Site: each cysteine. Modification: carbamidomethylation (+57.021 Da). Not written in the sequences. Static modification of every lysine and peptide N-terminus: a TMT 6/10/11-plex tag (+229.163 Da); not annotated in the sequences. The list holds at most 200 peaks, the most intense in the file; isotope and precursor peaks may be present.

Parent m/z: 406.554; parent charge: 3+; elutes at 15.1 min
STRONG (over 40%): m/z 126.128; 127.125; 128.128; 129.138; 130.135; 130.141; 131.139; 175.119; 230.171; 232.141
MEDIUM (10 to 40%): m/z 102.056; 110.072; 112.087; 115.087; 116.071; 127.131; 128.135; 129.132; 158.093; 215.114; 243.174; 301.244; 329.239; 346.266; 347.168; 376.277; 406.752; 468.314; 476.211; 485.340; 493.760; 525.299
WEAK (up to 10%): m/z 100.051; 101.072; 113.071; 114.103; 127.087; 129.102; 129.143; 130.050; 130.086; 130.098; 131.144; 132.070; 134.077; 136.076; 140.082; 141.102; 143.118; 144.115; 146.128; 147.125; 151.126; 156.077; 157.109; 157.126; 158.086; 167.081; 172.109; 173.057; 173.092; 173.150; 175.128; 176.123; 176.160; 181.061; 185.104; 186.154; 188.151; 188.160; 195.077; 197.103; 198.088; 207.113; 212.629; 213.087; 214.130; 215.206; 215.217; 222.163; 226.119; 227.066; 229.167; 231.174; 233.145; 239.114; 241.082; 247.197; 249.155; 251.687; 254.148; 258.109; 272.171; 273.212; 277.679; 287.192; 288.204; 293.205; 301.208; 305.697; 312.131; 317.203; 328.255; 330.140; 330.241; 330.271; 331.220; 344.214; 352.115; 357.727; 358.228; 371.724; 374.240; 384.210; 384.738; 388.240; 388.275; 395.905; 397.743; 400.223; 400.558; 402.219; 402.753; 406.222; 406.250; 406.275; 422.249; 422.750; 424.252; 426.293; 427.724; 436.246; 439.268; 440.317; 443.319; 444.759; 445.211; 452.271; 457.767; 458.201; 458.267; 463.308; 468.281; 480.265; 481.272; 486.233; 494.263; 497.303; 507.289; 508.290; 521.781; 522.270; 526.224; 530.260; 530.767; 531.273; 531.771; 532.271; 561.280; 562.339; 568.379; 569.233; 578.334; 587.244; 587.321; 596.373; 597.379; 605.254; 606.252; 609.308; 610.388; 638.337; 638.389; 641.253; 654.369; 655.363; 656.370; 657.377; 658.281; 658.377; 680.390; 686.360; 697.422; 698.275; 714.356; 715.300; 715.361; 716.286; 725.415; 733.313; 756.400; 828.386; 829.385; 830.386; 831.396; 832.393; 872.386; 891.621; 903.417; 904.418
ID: VRQEEDGR (prob. 99%)
Modified residues: only the fixed ones
Chemical formula: C46[13C]4H85N16[15N]O18
Theoretical neutral mass: 1216.6363 Da
Intensity explained: 64%
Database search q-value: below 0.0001
From protein: Afadin (Afdn, Q9QZQ1)
Observed mass: 1216.640 Da
Stretches of unproven order: none
Labelled peaks: immonium Q 101.072 | immonium E 102.056 | immonium R-NH3 112.087 | reporter 126.128 | reporter 127.125 | reporter 127.131 | reporter 128.128 | reporter 128.135 | reporter 129.132 | reporter 129.138 | reporter 129.143 | reporter 130.135 | reporter 130.141 | reporter 131.139 | reporter 131.144 | y1-H2O 157.109 | y1-NH3 158.093 | internal DG 173.057 | y1 175.119 | y1 13C 176.123 | y2-H2O 214.130 | y2-NH3 215.114 | whole tag 230.171 | whole tag 13C 231.174 | y2 232.141 | y2 13C 233.145 | b2++ 243.174 | internal QE 258.109 | a1 301.244 | b1 329.239 | y3-NH3 330.140 | b1 13C 330.241 | y3 347.168 | b4++ 371.724 | b5++ 436.246 | y7++ 445.211 | y4-H2O 458.201 | b2-NH3 468.314 | y4 476.211 | b2 485.340 | b6++ 493.760 | b6++ 13C 494.263 | b7++ 522.270 | y5-H2O 587.244 | b3-NH3 596.373 | b3-NH3 13C 597.379 | y5 605.254 | y5 13C 606.252 | y6-H2O 715.300 | y6-NH3 716.286 | b4-NH3 725.415 | y6 733.313 | y7-NH3 872.386

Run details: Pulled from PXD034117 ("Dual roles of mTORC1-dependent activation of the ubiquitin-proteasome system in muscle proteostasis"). This one is from Mus musculus. Experimental condition: material: skeletal muscle. Digestion of the proteins employed trypsin. Analysis was carried out on Q Exactive HF.